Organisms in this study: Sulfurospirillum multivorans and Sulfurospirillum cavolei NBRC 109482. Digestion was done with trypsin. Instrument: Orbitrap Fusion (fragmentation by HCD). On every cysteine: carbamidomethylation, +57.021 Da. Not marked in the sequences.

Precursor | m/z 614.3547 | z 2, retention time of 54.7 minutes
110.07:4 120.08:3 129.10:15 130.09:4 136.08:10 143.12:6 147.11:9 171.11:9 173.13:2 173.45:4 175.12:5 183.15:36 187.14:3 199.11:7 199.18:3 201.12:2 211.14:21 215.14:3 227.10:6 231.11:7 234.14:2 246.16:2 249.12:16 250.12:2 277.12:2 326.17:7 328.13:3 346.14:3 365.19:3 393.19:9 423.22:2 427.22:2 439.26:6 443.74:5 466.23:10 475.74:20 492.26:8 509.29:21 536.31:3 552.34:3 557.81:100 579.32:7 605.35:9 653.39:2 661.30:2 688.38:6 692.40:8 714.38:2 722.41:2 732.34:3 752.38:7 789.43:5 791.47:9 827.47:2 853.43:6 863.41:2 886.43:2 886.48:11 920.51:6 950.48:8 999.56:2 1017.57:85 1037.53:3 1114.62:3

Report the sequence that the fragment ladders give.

The precursor, m/z 614.3547 with charge state 2+, has neutral mass 1226.695 Da.

y ions in order from the C-terminus, measured from water plus a proton (19.018):
y1 147.11: +128.09 = K
y3 365.19: +218.08 = a gap that could be A + M(+15.99), or M + S
y4 466.23: +101.04 = T
y5 579.32: +113.09 = L/I
y6 692.40: +113.08 = L/I
y7 791.47: +99.07 = V
y8 920.51: +129.04 = E
y9 1017.57: +97.06 = P
y10 1114.62: +97.05 = P
MH+ exceeds the last y ion by 113.08, corresponding to L/I

Here is the b series, read from the N-terminus and starting from a proton (1.007):
b2 211.14: +210.13 = a gap that could be L/I + P
b? 536.31: +325.17 = a gap of unknown composition

Combined: LPPEVLLT(218.08 Da)K. These steps give only the mass of each gap. I and L are not distinguished.

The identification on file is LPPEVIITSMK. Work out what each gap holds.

218.08: SM, 218.073 by calculation
Calculated mass 1226.694 Da; observed 1226.695 Da.

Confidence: 0.99
Peaks accounted for: y1-18 = 129.10, y1-17 = 130.09, y1 = 147.11, a2 = 183.15, int IT-28 = 187.14, int PE-28 = 199.11, b2 = 211.14, int IT = 215.14, int PE = 227.10, int PEV = 326.17, y3 = 365.19, int PPEV = 423.22, int PEVI = 439.26, y4 = 466.23, y9^2 = 509.29, b5 = 536.31, int PEVII = 552.34, y10^2 = 557.81, y5 = 579.32, p-18^2 = 605.35, int PEVIIT = 653.39, y6 = 692.40, y7 = 791.47, y8 = 920.51, y9-18 = 999.56, y9 = 1017.57, y10 = 1114.62